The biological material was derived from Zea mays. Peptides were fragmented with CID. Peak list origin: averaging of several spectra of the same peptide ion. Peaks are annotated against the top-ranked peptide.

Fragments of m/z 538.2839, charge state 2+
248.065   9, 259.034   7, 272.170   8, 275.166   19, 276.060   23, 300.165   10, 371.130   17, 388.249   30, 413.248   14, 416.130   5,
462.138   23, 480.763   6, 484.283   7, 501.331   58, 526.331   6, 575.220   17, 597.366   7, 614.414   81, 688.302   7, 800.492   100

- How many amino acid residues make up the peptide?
  9 residues long.

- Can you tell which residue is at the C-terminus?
  Lysine, K.

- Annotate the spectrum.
  y3 +AGK at 275.17; y4 +I at 388.25; y5 +I at 501.33; y6 +L at 614.41; y7 +W at 800.49; y8^2 +C[+57.0215] at 480.76; b2 +DC[+57.0215] at 276.06; b3 +W at 462.14; b4 +L at 575.22; b5 +I at 688.30; a2 at 248.07; internal-WL-28 at 272.17; internal-WL at 300.17; internal-WLI at 413.25; internal-WLII at 526.33

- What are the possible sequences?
  DC[+57.0215]WLIIAGK [almost certain]

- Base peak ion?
  The m/z 800.492 peak is y7, meaning the last 7 residues (WLIIAGK), charge 1+.

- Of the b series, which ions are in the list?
  b2, b3, b4 and b5.

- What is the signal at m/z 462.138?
  mz=462.138; ion=b3; description=the first 3 residues (DCW), charge 1+